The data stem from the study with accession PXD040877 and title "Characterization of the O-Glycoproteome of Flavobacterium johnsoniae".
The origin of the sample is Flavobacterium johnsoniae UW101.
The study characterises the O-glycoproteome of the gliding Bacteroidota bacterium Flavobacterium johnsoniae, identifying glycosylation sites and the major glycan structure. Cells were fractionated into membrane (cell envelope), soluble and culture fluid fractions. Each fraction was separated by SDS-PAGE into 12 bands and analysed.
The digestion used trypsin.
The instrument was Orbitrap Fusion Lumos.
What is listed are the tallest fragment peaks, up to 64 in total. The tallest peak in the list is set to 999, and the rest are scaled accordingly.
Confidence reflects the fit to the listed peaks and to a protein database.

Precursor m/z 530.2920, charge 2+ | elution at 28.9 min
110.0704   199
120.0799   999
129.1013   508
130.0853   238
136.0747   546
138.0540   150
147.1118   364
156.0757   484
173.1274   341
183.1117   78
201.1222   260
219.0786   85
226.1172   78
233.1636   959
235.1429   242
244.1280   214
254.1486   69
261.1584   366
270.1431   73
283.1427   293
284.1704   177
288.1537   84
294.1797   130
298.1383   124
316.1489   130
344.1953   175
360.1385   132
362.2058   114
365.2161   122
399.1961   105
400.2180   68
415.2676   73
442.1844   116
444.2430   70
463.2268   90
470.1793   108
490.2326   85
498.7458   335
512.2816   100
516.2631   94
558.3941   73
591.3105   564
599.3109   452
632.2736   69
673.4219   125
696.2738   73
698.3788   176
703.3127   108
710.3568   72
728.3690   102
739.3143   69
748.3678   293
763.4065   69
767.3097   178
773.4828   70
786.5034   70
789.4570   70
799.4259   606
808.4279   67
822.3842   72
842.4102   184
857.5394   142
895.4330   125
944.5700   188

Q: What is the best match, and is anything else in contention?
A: FLTVSLDKH
Estimated confidence: firm

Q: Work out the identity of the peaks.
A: 110.0704 -> immonium H | 120.0799 -> immonium F | 156.0757 -> y1+ | 233.1636 -> a2+ | 261.1584 -> b2+ | 270.1431 -> TVS-H2O internal | 284.1704 -> y2+ | 288.1537 -> TVS internal | 298.1383 -> SLD-H2O internal | 316.1489 -> SLD internal | 344.1953 -> b3-H2O+ | 362.2058 -> b3+ | 399.1961 -> y3+ | 400.2180 -> y7++ | 444.2430 -> b8-NH3++ | 512.2816 -> y4+ | 599.3109 -> y5+ | 698.3788 -> y6+ | 799.4259 -> y7+

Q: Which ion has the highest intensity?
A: The ion immonium F accounts for m/z 120.0799: the immonium ion of phenylalanine.

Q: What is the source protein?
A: Small ribosomal subunit protein bS6 (rpsF, A5FE77), residues 88 to 96.

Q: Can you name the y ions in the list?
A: y1, y2, y3, y4, y5, y6 and y7.

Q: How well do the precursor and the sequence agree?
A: Theoretical m/z 530.2953; mass error -6.2 ppm.